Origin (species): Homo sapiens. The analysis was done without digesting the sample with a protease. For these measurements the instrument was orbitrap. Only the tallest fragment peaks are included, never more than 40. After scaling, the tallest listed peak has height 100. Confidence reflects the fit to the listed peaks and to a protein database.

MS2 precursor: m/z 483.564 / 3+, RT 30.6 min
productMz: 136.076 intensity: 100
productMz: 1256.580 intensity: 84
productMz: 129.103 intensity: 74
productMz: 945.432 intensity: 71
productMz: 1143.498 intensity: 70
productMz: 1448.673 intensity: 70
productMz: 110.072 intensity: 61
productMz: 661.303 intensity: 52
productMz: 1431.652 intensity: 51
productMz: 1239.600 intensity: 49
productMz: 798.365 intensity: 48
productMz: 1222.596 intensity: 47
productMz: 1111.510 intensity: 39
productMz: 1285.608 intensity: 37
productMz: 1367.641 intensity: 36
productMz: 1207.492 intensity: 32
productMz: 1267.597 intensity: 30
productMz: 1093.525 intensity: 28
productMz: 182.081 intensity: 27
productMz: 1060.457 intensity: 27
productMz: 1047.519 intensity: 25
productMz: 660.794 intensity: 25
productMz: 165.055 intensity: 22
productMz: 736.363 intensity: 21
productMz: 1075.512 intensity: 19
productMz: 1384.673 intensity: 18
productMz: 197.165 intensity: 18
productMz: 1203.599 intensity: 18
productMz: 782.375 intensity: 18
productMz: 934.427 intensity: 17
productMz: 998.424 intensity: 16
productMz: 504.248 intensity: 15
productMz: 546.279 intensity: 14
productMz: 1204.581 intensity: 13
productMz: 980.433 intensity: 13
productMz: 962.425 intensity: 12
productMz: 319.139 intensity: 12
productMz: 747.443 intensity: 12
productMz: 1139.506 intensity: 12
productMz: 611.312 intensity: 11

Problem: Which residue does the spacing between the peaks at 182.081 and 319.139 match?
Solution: A difference of 137.058 is observed; it matches histidine (H), residue mass 137.059.

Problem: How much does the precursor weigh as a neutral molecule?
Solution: 1447.670 Da, calculated as (m/z − 1.00728) × 3.

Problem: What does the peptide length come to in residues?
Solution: 11 residues long.

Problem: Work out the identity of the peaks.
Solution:
mz,ion
182.081,y1 +Y
319.139,y2 +H
546.279,y4 +RA
661.303,y5 +D
798.365,y6 +H
945.432,y7 +F
1060.457,y8 +D
1207.492,y9 +M[Oxidation]
660.794,y10^2 +L
504.248,b4
1267.597,b10
1143.498,y9-CH4SO
1256.580,y10-CH4SO
1203.599,b10-CH4SO
1239.600,a10
1448.673,prec
110.072,imm H
136.076,imm Y

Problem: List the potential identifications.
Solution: KLM[Oxidation]DFHDRAHY
Estimated probability: 0.99